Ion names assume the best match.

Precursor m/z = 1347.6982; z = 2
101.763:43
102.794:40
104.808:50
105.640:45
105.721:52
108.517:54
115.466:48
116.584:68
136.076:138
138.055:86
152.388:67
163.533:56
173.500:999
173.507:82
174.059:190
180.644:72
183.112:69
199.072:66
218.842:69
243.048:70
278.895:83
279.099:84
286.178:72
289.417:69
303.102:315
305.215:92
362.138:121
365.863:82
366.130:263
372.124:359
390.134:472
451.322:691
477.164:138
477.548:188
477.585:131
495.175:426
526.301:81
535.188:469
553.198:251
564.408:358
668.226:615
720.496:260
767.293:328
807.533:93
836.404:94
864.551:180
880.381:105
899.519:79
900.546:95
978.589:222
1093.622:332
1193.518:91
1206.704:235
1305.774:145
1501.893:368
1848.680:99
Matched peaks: 451.322 [y1] | 564.408 [y2] | 720.496 [y4] | 807.533 [y5] | 864.551 [y6] | 978.589 [y7] | 1093.622 [y8] | 1206.704 [y9] | 1305.774 [y10] | 1501.893 [y12] | 174.059 [b1] | 303.102 [b2] | 390.134 [b3] | 553.198 [b4] | 668.226 [b5] | 767.293 [b6] | 880.381 [b7] | 1193.518 [b10] | 372.124 [b3-H2O] | 535.188 [b4-H2O] | 362.138 [a3] | 279.099 [int(YD)] | 366.130 [int(SYD)] | 495.175 [int(ESYD)] | 136.076 [imm(Y)] | 305.215 [tag ion]
Assignment: [+42.0106]-MESYDVIANQPVVIDNGSGVIK[+304.2071]
Certainty: confident, 99%
Mass error: -3.3 ppm
Intensity explained: 69%
Backbone bonds with an ion: 17 of 21
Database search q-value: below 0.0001
Protein: Alpha-centractin (Actr1a, P61164)
Position in protein: 1-22
Order not shown by the fragments: A8-Q10, P11-V12, G19-V20

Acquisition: Sample species: Mus musculus. Cleavage enzyme: trypsin. Fragmentation was carried out by HCD, with Orbitrap Fusion as the instrument.